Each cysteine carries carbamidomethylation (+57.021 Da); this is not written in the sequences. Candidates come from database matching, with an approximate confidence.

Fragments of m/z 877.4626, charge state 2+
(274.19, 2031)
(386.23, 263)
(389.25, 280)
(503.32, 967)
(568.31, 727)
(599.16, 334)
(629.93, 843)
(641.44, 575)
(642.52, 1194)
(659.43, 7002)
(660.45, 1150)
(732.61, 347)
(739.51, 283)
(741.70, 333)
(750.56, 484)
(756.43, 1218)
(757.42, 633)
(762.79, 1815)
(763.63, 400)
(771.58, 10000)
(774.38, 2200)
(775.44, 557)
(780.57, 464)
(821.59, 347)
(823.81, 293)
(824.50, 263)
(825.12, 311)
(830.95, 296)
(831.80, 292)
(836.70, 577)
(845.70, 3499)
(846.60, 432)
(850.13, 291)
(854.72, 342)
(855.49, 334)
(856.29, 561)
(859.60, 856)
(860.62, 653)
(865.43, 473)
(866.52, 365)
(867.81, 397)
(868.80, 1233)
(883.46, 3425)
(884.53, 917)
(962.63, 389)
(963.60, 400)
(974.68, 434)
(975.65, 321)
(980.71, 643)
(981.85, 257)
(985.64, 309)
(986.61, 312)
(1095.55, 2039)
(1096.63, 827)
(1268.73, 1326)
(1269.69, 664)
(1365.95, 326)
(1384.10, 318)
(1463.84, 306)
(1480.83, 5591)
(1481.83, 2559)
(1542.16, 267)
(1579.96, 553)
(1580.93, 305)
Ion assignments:
  274.19 y(2) +VR
  389.25 y(3) +D
  659.43 y(5) +NR
  774.38 y(6) +N(deam)
  974.68 y(8) +TV
  629.93 y(11) 2+ +GNI
  771.58 y(14) 2+ +PGE
  780.57 b(8)
  980.71 b(10) +TV
  1095.55 b(11) +N(deam)
  1480.83 b(14) +NRD
  1579.96 b(15) +V
  641.44 y(5)-H2O
  756.43 y(6)-H2O
  962.63 b(10)-H2O
  963.60 b(10)-NH3
  1463.84 b(14)-NH3
  868.80 p-H2O 2+
  660.45 y(5) 13C
  775.44 y(6) 13C
  975.65 y(8) 13C
  981.85 b(10) 13C
  1096.63 b(11) 13C
  1481.83 b(14) 13C
  1580.93 b(15) 13C
Call: LVPGEGNITVN(deam)NRDVR, secure, 99%
Molecular formula: C73H124N24O26
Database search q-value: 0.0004
Protein: Small ribosomal subunit protein uS9 (rpsI, A6QJ59)
Protein's organism: Staphylococcus aureus
Order not fixed by the main ion series: L1-V2, P3-E5, G6-I8, T9-V10, N12-R13

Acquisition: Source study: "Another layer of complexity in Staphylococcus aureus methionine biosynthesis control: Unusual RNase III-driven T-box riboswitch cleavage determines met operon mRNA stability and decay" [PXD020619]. Material from Staphylococcus aureus subsp. aureus str. Newman was analysed. Conditions of this sample: strain: Newman; material: cells; medium: chemically defined medium without methionine; treatment: methionine addition after methionine deprivation; dose: 10 mM methionine; time: 60 min after methionine addition; method: Orbitrap Elite, label-free. The proteins were cleaved with trypsin. The data were collected using CID fragmentation. Fragment tolerance: 0.5 m/z.